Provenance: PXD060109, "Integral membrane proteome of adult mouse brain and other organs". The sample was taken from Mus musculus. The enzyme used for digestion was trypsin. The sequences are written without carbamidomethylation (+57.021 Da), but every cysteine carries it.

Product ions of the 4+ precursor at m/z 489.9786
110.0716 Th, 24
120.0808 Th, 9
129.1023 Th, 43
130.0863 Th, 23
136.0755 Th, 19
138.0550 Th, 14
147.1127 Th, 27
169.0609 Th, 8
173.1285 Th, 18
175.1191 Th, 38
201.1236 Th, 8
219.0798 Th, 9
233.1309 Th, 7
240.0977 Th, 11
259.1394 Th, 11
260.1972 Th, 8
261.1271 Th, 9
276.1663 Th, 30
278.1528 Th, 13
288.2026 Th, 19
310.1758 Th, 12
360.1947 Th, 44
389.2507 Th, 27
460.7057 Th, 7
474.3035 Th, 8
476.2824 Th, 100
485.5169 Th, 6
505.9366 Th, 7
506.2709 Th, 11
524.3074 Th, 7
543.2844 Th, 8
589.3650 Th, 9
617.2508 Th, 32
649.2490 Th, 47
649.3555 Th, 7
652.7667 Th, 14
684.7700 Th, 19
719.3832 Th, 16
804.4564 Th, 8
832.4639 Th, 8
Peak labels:
y4 476.2824
b11²⁺ 649.2490
y1 175.1191
y2 276.1663
y3 389.2507
immonium H 110.0716
b12²⁺ 684.7700
int. LS-CO 173.1285
y2-NH3 259.1394
y5 589.3650
int. M(+15.99)L 261.1271
b2 219.0798
int. LS 201.1236
int. M(+15.99)L-CO 233.1309
b8²⁺ 460.7057
Possible sequences:
* AM(+15.99)LHQEGHM(+15.99)DDALSLTR, high
Error: +1.2 ppm; Backbone bonds with an ion: 8 of 16; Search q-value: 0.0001; Organism: Mus musculus; Measured neutral mass: 1955.885 Da